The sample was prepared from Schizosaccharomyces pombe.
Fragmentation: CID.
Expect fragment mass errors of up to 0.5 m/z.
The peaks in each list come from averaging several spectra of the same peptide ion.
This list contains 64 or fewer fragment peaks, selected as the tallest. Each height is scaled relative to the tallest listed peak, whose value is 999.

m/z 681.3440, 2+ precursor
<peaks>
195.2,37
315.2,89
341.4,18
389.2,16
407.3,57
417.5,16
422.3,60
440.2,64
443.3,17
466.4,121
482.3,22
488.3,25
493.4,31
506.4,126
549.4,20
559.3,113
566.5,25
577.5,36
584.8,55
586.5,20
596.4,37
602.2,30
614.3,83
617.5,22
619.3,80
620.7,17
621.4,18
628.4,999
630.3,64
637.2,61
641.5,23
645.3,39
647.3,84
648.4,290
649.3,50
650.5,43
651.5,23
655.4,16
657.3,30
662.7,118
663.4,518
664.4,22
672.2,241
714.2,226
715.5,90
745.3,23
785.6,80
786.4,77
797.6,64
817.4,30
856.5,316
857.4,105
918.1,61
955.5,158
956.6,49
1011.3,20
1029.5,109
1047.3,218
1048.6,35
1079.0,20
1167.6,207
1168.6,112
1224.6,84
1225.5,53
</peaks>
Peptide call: HGPDVAAPSSQPAK
Match probability: 99%
Theoretical neutral mass: 1360.6735 Da | Explained intensity: 48% | Bond coverage: 9 of 13 | Organism: Schizosaccharomyces pombe
Labelled peaks:
| m/z | ion |
|---|---|
| 856.5 | y9 |
| 648.4 | b7 |
| 672.2 | p-H2O^2 |
| 714.2 | y7 |
| 1047.3 | b11 |
| 1167.6 | y12 |
| 955.5 | y10 |
| 506.4 | b5 |
| 559.3 | b6-H2O |
| 1168.6 | y12+i |
| 1029.5 | b11-H2O |
| 857.4 | y9+i |
| 315.2 | y3 |
| 1224.6 | y13 |
| 785.6 | y8 |
| 630.3 | b7-H2O |
| 407.3 | b4 |
| 1225.5 | y13+i |
| 649.3 | b7+i |
| 956.6 | y10+i |
| 195.2 | b2 |
| 488.3 | b5-H2O |
| 745.3 | b8 |
| 617.5 | y6 |
| 443.3 | y4 |
| 389.2 | b4-H2O |